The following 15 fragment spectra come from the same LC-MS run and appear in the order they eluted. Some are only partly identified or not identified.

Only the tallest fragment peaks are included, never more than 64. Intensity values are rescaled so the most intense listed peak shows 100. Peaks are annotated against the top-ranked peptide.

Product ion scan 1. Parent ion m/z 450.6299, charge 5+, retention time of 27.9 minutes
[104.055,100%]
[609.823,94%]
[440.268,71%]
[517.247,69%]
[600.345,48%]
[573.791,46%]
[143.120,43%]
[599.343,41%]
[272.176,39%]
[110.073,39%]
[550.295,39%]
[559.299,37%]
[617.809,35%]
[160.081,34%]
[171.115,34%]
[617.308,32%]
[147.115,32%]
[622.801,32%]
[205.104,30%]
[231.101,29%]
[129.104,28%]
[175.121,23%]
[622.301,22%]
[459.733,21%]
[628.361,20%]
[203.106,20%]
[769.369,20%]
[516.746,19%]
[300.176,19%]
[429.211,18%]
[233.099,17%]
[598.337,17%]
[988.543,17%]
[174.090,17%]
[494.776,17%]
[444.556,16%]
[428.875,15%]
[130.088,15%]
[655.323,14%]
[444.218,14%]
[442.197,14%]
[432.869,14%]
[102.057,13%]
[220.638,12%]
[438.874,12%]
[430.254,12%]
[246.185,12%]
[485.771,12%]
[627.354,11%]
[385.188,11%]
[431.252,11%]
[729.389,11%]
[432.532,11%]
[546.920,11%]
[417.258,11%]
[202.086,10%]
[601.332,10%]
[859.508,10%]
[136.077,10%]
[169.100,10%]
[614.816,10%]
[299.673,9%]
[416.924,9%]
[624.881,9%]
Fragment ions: none made
Best match: not identified

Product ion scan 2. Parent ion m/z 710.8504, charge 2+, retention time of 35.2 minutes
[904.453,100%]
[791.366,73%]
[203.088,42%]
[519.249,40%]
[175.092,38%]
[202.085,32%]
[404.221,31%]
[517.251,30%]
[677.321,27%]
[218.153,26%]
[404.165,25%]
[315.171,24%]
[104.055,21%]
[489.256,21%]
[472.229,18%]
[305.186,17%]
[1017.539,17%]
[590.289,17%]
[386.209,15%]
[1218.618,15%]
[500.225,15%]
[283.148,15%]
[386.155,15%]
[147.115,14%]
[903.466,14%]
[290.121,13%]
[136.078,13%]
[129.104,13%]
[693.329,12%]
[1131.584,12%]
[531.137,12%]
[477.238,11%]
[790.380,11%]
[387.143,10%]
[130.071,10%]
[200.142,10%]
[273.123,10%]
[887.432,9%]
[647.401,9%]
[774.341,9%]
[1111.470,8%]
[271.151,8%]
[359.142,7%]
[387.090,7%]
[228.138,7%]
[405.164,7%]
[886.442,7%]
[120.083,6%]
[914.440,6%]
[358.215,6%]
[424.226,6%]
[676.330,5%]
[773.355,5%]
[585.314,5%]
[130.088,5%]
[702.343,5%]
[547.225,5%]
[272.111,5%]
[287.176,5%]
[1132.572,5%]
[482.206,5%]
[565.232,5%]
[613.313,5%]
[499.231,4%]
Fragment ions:
- 147.115: y1 +K
- 218.153: y2 +A
- 404.221: y4 +GE
- 519.249: y5 +N(deam)
- 590.289: y6 +A
- 677.321: y7 +S
- 791.366: y8 +N
- 904.453: y9 +I
- 1017.539: y10 +I
- 1131.584: y11 +N
- 1218.618: y12 +S
- 203.088: b2 +MA
- 290.121: b3 +S
- 404.165: b4 +N
- 517.251: b5 +I
- 129.104: y1-H2O
- 130.088: y1-NH3
- 200.142: y2-H2O
- 386.209: y4-H2O
- 773.355: y8-H2O
- 774.341: y8-NH3
- 886.442: y9-H2O
- 887.432: y9-NH3
- 272.111: b3-H2O
- 386.155: b4-H2O
- 387.143: b4-NH3
- 500.225: b5-NH3
- 613.313: b6-NH3
- 175.092: a2
- 489.256: a5
- 702.343: precursor-NH3++
- 202.085: int(SN)
- 228.138: int(NI)
- 273.123: int(ASN)
- 315.171: int(SNI)
- 104.055: immonium M
Best match: MASNIINSAN(deam)GEAK [99%]

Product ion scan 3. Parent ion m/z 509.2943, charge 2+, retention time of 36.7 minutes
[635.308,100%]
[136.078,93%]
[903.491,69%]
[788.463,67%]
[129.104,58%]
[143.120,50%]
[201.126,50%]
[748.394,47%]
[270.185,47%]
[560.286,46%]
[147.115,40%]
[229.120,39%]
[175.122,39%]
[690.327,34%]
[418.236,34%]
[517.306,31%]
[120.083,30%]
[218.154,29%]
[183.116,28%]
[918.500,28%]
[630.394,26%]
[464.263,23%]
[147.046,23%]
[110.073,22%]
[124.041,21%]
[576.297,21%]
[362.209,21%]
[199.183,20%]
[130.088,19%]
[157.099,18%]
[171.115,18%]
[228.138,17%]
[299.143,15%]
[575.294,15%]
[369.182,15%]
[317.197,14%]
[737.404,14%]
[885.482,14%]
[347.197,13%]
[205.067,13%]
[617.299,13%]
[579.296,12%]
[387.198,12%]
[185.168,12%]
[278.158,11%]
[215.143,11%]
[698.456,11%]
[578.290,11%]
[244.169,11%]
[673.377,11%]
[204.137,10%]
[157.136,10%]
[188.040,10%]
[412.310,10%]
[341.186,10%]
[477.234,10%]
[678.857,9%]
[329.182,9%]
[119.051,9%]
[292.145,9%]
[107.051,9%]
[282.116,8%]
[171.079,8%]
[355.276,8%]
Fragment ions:
- 147.115: y1 +K
- 218.154: y2 +A
- 347.197: y3 +E
- 418.236: y4 +A
- 517.306: y5 +V
- 630.394: y6 +L
- 788.463: y8 +GT
- 903.491: y9 +D
- 229.120: b2 +ID
- 129.104: y1-H2O
- 130.088: y1-NH3
- 885.482: y9-H2O
- 369.182: b4-H2O
- 201.126: a2
Best match: IDGTLVAEAK via the M+1 peak [99%]

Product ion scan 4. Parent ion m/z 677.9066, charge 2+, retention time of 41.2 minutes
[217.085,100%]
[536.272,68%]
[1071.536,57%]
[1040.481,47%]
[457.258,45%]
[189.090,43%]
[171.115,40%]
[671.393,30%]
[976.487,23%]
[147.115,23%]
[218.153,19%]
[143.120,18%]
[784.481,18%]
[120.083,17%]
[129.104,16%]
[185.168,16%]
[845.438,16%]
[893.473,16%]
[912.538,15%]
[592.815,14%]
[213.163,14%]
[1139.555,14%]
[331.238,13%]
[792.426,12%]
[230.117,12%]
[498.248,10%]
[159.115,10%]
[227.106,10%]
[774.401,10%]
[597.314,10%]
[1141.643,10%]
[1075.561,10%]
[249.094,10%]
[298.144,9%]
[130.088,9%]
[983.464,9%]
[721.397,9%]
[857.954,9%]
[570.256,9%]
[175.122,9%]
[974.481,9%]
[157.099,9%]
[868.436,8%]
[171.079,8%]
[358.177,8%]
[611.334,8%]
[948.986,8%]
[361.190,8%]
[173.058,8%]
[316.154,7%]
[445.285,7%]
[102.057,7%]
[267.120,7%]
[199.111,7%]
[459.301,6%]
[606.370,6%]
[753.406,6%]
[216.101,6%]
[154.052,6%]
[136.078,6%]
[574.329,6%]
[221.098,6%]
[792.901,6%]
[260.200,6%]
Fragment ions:
- 175.122: y1 +R
- 457.258: y4 +PAN
- 671.393: y6 +TI
- 784.481: y7 +I
- 912.538: y8 +Q
- 1141.643: y10 +TQ
- 213.163: b2 +IV
- 185.168: a2
Best match: IVTQQITIPANR via the M+1 peak [99%]

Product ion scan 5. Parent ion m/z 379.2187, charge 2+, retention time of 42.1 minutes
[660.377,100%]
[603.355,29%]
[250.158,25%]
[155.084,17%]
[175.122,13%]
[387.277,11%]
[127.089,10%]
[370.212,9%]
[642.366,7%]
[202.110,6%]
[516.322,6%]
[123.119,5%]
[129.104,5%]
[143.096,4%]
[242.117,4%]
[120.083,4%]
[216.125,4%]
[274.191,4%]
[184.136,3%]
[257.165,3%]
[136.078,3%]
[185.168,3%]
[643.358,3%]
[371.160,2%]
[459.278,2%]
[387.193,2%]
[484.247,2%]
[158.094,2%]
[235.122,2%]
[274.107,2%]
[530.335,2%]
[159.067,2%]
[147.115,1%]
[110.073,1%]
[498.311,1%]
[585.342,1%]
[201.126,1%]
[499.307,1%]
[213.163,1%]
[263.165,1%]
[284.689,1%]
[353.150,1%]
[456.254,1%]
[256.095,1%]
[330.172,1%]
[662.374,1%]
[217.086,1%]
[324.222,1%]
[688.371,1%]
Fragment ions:
- 175.122: y1 +R
- 274.191: y2 +V
- 387.277: y3 +L
- 516.322: y4 +E
- 603.355: y5 +S
- 660.377: y6 +G
- 155.084: b2 +PG
- 242.117: b3 +S
- 371.160: b4 +E
- 484.247: b5 +L
- 158.094: y1-NH3
- 257.165: y2-NH3
- 498.311: y4-H2O
- 585.342: y5-H2O
- 642.366: y6-H2O
- 353.150: b4-H2O
- 127.089: a2
- 456.254: a5
- 370.212: precursor-H2O++
- 185.168: int(LV-CO)
- 213.163: int(LV)
- 217.086: int(SE)
- 256.095: int(GSE-H2O)
- 274.107: int(GSE)
- 330.172: int(SEL)
- 387.193: int(GSEL)
Best match: PGSELVR [99%]

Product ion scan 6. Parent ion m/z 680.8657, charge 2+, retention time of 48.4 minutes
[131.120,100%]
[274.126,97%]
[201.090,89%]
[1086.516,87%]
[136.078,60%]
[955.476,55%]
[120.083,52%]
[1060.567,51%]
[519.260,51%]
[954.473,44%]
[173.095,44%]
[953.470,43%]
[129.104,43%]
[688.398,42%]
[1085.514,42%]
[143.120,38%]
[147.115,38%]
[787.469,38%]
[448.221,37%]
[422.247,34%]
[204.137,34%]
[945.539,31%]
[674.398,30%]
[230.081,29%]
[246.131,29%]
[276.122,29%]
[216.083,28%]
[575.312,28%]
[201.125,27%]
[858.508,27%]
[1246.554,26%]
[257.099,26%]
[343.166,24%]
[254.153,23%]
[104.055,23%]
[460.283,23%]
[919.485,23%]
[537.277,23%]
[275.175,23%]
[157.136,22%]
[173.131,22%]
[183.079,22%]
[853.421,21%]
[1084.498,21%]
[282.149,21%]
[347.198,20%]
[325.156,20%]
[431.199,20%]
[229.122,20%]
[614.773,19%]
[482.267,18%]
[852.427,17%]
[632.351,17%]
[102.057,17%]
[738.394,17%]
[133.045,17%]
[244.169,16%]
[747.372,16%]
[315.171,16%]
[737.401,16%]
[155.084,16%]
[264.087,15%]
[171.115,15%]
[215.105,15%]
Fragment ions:
- 147.115: y1 +K
- 347.198: y3 +AE
- 460.283: y4 +I
- 575.312: y5 +D
- 688.398: y6 +I
- 787.469: y7 +V
- 858.508: y8 +A
- 945.539: y9 +S
- 1060.567: y10 +D
- 201.090: b2 +EA
- 129.104: y1-H2O
- 183.079: b2-H2O
- 282.149: b3-H2O
- 102.057: a1
- 173.095: a2
Best match: EAVDSAVIDIAEK via the M+1 peak [99%]

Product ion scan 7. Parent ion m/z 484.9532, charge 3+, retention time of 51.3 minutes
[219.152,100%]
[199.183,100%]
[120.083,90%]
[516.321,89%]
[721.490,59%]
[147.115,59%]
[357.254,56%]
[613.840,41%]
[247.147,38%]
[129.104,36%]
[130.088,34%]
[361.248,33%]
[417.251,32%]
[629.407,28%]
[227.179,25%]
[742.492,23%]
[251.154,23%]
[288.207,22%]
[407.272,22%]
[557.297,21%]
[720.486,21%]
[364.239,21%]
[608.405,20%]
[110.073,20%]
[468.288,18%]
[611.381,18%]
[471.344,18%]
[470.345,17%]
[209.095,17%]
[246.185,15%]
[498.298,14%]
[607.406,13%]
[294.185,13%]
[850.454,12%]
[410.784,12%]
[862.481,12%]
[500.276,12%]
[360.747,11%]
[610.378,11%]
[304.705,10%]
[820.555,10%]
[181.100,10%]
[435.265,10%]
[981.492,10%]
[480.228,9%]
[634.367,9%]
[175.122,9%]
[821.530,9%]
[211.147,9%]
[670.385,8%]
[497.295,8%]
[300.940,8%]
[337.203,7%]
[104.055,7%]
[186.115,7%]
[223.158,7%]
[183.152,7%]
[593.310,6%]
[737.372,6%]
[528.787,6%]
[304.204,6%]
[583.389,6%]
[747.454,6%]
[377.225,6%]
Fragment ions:
- 147.115: y1 +K
- 246.185: y2 +V
- 377.225: y3 +M
- 634.367: y6 +SGL
- 747.454: y7 +I
- 862.481: y8 +D
- 500.276: y9++ +H
- 528.787: y10++ +G
- 557.297: y11++ +G
- 613.840: y12++ +L
- 670.385: y13++ +I
- 227.179: b2 +II
- 129.104: y1-H2O
- 130.088: y1-NH3
- 199.183: a2
- 104.055: immonium M
- 110.073: immonium H
Best match: IILGGHDISGLMVK [99%]

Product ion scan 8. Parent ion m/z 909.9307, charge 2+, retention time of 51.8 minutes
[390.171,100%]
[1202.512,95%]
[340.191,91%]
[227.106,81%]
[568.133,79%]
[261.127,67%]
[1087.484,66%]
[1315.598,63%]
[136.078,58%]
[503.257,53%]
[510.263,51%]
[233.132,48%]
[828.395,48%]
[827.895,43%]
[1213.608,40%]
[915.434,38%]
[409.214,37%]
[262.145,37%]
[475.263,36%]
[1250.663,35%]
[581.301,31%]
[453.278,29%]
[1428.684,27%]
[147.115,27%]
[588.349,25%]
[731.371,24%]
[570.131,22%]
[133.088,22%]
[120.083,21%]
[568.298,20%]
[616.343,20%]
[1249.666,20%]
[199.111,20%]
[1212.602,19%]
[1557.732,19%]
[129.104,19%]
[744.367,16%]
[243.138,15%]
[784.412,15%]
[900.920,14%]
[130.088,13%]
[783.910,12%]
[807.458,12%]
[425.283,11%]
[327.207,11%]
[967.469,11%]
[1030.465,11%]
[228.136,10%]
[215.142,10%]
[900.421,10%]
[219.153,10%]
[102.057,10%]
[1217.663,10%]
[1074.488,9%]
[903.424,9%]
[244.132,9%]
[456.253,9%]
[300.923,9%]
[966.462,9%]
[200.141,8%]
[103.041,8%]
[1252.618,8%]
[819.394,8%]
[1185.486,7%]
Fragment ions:
- 147.115: y1 +K
- 262.145: y2 +D
- 409.214: y3 +F
- 510.263: y4 +T
- 581.301: y5 +A
- 744.367: y6 +Y
- 915.434: y8 +GN
- 1030.465: y9 +D
- 1087.484: y10 +G
- 1202.512: y11 +D
- 1315.598: y12 +L
- 1428.684: y13 +L
- 1557.732: y14 +E
- 827.895: y15++ +P
- 261.127: b2 +YP
- 390.171: b3 +E
- 503.257: b4 +L
- 616.343: b5 +L
- 731.371: b6 +D
- 903.424: b8 +GD
- 1074.488: b10 +GN
- 129.104: y1-H2O
- 130.088: y1-NH3
- 244.132: y2-H2O
- 1185.486: y11-NH3
- 233.132: a2
- 475.263: a4
- 588.349: a5
- 900.421: precursor-H2O++
- 900.920: precursor-NH3++
- 199.111: int(PE-CO)
- 215.142: int(EL-CO)
- 227.106: int(PE)
- 243.138: int(EL)
- 340.191: int(PEL)
- 453.278: int(PELL)
- 102.057: immonium E
- 120.083: immonium F
- 136.078: immonium Y
- 828.395: y15++ iso1
Best match: YPELLDGDGNYATFDK via the M+1 peak [99%]

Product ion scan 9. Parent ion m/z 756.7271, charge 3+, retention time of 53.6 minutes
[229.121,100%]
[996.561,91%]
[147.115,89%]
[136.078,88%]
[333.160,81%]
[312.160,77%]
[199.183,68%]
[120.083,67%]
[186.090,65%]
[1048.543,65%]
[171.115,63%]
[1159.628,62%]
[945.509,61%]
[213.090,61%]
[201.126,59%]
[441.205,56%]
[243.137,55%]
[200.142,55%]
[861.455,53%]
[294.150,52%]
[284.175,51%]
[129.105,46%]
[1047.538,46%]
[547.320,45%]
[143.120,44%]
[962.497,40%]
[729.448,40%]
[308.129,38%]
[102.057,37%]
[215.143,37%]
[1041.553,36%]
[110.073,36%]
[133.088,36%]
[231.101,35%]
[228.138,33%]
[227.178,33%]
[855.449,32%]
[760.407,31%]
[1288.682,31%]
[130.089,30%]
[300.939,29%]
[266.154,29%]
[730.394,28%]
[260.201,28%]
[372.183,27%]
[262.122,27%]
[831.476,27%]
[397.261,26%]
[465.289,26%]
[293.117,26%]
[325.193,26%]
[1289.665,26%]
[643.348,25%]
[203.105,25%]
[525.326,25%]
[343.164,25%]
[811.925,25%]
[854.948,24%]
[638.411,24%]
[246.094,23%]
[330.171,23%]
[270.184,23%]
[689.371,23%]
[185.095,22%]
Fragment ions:
- 147.115: y1 +K
- 284.175: y2 +H
- 397.261: y3 +I
- 525.326: y4 +Q
- 638.411: y5 +L
- 996.561: y9
- 1159.628: y10 +Y
- 1288.682: y11 +E
- 854.948: y15++
- 231.101: b2 +ET
- 330.171: b3 +V
- 129.105: y1-H2O
- 130.089: y1-NH3
- 213.090: b2-H2O
- 312.160: b3-H2O
- 441.205: b4-H2O
- 102.057: a1
- 203.105: a2
- 308.129: int(SYG)
- 110.073: immonium H
- 136.078: immonium Y
- 855.449: y15++ iso1
Best match: ETVEVSYGLEYGSDVLQIHK via the M+2 peak [90%]

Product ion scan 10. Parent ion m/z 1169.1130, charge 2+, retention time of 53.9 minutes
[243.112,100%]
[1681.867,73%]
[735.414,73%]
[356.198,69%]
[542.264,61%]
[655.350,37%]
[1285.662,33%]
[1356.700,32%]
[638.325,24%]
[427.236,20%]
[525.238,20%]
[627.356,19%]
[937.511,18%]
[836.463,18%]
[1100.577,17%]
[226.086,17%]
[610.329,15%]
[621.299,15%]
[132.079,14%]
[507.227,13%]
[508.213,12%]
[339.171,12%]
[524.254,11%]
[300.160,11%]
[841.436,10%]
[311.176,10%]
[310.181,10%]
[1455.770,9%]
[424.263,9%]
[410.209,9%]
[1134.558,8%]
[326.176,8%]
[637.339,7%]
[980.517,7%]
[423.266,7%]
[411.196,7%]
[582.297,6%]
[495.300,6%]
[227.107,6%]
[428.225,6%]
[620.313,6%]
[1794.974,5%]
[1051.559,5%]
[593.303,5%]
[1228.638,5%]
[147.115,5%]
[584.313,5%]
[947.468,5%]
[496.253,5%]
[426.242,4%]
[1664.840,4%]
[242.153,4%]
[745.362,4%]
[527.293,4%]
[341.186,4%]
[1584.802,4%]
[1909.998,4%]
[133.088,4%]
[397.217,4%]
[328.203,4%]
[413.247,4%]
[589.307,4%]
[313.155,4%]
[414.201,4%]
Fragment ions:
- 147.115: y1 +K
- 310.181: y2 +Y
- 423.266: y3 +L
- 735.414: y6 +PSQ
- 836.463: y7 +T
- 937.511: y8 +T
- 1100.577: y9 +Y
- 1228.638: y10 +Q
- 1285.662: y11 +G
- 1356.700: y12 +A
- 1455.770: y13 +V
- 1584.802: y14 +E
- 1681.867: y15 +P
- 841.436: y15++
- 1909.998: y17 +DL
- 243.112: b2 +NQ
- 356.198: b3 +L
- 427.236: b4 +A
- 542.264: b5 +D
- 655.350: b6 +L
- 980.517: b9 +PEV
- 1051.559: b10 +A
- 1664.840: y15-NH3
- 226.086: b2-NH3
- 339.171: b3-NH3
- 410.209: b4-NH3
- 524.254: b5-H2O
- 525.238: b5-NH3
- 637.339: b6-H2O
- 638.325: b6-NH3
- 328.203: a3
- 627.356: a6
- 227.107: int(PE)
- 242.153: int(QL)
- 300.160: int(LAD)
- 313.155: int(PSQ)
- 326.176: int(DLP)
- 397.217: int(ADLP)
- 413.247: int(LADL)
- 414.201: int(TPSQ)
- 426.242: int(PSQL)
- 582.297: int(PEVAGQ)
- 589.307: int(PSQLY)
Best match: NQLADLPEVAGQYTTPSQLYK via the M+1 peak [99%]

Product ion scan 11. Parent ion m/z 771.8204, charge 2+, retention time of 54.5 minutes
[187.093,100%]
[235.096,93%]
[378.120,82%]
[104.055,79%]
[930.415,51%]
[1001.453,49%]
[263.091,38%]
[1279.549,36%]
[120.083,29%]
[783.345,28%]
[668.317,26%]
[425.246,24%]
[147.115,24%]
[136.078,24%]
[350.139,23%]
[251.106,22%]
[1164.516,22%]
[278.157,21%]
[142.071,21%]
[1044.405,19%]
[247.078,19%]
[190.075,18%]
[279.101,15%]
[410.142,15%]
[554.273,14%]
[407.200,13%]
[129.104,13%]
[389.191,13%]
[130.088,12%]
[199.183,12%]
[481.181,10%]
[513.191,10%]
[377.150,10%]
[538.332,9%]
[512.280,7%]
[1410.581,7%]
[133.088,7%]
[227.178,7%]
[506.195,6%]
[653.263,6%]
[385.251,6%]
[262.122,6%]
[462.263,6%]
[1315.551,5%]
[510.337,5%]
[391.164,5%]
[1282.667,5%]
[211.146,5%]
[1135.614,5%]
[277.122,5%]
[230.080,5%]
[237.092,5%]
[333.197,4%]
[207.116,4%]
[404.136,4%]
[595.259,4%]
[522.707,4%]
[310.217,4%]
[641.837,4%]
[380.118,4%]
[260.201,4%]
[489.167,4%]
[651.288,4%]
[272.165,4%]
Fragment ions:
- 147.115: y1 +K
- 278.157: y2 +M
- 407.200: y3 +E
- 554.273: y4 +F
- 668.317: y5 +N
- 783.345: y6 +D
- 930.415: y7 +F
- 1001.453: y8 +A
- 1164.516: y9 +Y
- 1279.549: y10 +D
- 1410.581: y11 +M
- 263.091: b2 +MM
- 378.120: b3 +D
- 129.104: y1-H2O
- 130.088: y1-NH3
- 389.191: y3-H2O
- 651.288: y5-NH3
- 235.096: a2
- 230.080: int(DN)
- 247.078: int(MD)
- 251.106: int(DY-CO)
- 262.122: int(NF)
- 277.122: int(FE)
- 279.101: int(DY)
- 350.139: int(DYA)
- 377.150: int(FDN)
- 391.164: int(NFE)
- 410.142: int(MDY)
- 481.181: int(MDYA)
- 506.195: int(DNFE)
- 104.055: immonium M
- 120.083: immonium F
- 136.078: immonium Y
Best match: MMDYAFDNFEMK via the M+1 peak [99%]

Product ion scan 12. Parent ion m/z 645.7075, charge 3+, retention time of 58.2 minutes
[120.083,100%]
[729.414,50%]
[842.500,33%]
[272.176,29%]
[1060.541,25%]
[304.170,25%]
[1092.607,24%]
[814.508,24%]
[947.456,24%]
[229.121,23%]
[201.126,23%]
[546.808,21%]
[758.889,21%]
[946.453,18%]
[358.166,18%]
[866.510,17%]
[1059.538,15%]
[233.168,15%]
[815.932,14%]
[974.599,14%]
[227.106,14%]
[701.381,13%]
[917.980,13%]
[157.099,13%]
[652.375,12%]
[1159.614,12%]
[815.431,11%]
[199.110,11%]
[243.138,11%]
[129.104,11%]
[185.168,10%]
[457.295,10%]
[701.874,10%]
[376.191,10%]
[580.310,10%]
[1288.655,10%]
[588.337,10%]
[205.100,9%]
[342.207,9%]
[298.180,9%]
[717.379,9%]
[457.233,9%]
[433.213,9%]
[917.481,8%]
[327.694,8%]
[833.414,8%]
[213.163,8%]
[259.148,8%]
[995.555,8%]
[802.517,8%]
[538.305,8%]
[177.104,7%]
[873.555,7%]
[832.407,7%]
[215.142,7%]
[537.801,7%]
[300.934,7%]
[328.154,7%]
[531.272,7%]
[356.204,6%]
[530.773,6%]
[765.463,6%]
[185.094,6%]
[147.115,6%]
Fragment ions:
- 147.115: y1 +K
- 652.375: y5
- 765.463: y6 +L
- 866.510: y7 +T
- 995.555: y8 +E
- 1092.607: y9 +P
- 546.808: y9++
- 729.414: b7
- 842.500: b8 +L
- 129.104: y1-H2O
- 537.801: y9-H2O++
- 327.694: b6-H2O++
- 356.204: b7-H2O++
- 814.508: a8
- 328.154: int(PET)
- 120.083: immonium F
- 538.305: y9-H2O++ iso1
Best match: RLPFASGLPETLYQTLK via the M+1 peak [90%]

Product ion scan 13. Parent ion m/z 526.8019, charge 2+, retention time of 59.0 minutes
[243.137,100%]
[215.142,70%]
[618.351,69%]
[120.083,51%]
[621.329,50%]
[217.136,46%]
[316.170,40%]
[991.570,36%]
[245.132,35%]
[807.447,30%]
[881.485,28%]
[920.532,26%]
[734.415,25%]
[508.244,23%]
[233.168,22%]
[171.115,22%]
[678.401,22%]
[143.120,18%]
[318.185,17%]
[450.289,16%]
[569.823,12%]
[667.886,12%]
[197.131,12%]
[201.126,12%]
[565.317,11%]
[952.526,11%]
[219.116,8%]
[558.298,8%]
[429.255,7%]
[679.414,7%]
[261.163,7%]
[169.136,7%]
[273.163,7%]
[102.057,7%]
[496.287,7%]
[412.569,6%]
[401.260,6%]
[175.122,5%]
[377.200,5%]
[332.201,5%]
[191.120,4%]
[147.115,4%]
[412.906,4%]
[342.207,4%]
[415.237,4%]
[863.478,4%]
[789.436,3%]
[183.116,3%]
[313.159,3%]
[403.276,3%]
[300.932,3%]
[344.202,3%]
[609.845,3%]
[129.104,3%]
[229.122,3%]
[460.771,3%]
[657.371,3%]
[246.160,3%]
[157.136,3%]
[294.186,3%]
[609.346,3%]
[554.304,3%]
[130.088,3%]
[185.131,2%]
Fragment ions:
- 175.122: y1 +R
- 246.160: y2 +A
- 377.200: y3 +M
- 508.244: y4 +M
- 621.329: y5 +L
- 734.415: y6 +I
- 881.485: y7 +F
- 952.526: y8 +A
- 171.115: b2 +VA
- 318.185: b3 +F
- 143.120: a2
- 332.201: int(AFI)
- 120.083: immonium F
Best match: VAFILMMAR via the M+1 peak [99%]

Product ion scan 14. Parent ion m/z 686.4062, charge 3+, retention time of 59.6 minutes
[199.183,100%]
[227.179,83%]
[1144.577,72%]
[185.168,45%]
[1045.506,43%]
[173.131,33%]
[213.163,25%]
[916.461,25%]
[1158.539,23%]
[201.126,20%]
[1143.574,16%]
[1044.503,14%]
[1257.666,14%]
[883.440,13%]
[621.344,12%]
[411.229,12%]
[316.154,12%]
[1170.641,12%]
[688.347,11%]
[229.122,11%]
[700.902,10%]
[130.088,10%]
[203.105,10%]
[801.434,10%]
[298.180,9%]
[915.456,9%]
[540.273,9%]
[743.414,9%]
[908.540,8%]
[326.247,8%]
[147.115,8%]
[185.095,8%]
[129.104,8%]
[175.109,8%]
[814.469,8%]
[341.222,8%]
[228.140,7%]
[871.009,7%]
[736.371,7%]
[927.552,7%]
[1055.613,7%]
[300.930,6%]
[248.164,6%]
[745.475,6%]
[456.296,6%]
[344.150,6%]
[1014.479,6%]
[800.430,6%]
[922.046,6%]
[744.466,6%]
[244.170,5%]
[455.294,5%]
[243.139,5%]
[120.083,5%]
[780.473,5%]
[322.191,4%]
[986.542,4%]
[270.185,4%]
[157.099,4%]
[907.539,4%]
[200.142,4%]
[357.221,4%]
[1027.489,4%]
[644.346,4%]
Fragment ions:
- 147.115: y1 +K
- 743.414: y7
- 986.542: y9 +DK
- 700.902: y13++
- 814.469: y15++ +NI
- 871.009: y16++ +L
- 927.552: y17++ +L
- 203.105: b2 +TT
- 129.104: y1-H2O
- 130.088: y1-NH3
- 357.221: y3-NH3
- 185.095: b2-H2O
- 298.180: b3-H2O
- 175.109: a2
Best match: TTLLNILSTIDKPTNGQVK via the M+1 peak [90%]

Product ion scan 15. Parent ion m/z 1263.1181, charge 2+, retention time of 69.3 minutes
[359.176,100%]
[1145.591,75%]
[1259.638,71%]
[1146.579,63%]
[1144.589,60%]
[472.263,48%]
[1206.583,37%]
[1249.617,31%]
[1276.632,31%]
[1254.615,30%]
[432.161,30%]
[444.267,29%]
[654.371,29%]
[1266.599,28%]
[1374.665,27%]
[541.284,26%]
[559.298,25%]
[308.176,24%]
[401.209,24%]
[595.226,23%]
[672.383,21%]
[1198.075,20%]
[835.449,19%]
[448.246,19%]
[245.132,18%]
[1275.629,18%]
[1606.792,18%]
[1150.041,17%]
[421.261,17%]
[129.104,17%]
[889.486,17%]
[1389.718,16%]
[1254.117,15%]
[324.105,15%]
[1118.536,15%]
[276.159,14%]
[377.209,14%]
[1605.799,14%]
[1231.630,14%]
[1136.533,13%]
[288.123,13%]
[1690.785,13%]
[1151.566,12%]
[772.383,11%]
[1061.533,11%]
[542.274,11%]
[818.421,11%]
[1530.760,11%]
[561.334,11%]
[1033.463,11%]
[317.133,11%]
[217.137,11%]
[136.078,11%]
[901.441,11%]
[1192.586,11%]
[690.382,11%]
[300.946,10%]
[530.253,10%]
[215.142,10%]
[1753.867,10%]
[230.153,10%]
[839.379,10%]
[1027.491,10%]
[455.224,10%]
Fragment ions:
- 276.159: y2 +KE
- 377.209: y3 +T
- 448.246: y4 +A
- 561.334: y5 +L
- 690.382: y6 +E
- 1144.589: y10
- 1275.629: y11 +M
- 215.142: b2 +LT
- 401.209: b4 +AD
- 772.383: b7 +LEE
- 901.441: b8-H2O
- 1145.591: y10 iso1
- 1276.632: y11 iso1
Best match: LTADLEEFSELMPDLEELATKE via the M+2 peak [90%]

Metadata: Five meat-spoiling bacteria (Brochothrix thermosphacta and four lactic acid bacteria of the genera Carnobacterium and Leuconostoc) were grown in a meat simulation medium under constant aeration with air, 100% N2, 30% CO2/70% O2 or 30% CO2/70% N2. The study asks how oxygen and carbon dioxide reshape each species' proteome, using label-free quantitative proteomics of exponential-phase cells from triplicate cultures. The sample: material: bacterial cells; medium: meat simulation medium; time: exponential growth phase. The protease here was trypsin. Tandem mass spectra were obtained on Q Exactive HF-X by means of HCD fragmentation.